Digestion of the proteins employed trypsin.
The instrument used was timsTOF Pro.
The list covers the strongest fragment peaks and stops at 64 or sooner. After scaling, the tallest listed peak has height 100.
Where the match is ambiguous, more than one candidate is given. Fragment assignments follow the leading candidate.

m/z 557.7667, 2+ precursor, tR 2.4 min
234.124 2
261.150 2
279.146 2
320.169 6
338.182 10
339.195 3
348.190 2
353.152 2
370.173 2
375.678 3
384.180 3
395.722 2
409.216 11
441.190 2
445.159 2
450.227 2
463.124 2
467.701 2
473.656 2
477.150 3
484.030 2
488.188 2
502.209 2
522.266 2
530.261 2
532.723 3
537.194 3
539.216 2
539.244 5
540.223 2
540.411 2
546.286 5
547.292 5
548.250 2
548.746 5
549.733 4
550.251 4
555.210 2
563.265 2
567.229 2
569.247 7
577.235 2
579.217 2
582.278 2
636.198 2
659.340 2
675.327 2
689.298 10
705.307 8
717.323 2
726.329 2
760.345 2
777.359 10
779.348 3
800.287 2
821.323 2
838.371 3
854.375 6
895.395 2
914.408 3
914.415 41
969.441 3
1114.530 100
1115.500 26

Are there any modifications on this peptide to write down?
Yes, the peptide carries carbamidomethylation on C5.

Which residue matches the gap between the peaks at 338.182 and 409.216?
Spacing 71.034 -> alanine (A), residue mass 71.037.

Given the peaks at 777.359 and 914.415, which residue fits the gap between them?
A difference of 137.056 is observed; it matches histidine (H), residue mass 137.059.

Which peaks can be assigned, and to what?
348.190 (y3 +SNK), 546.286 (y5 +PT), 777.359 (y7 +AC[+57.0215]), 914.415 (y8 +H), 338.182 (b3 +SIH), 409.216 (b4 +A), 569.247 (b5 +C[+57.0215]), 384.180 (b7++ +PT), 854.375 (b8 +S), 689.298 (y6-NH3), 320.169 (b3-H2O), 1114.530 (prec)

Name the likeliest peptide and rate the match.
SIHAC[+57.0215]PTSNK 99%

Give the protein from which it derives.
Mannose 6-phosphate receptor-like protein 1 (MRL1, Q06815), residues 224 to 233.

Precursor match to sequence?
The deviation from the calculated m/z of 557.7691 is -4.3 ppm.

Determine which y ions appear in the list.
y3, y5, y7 and y8.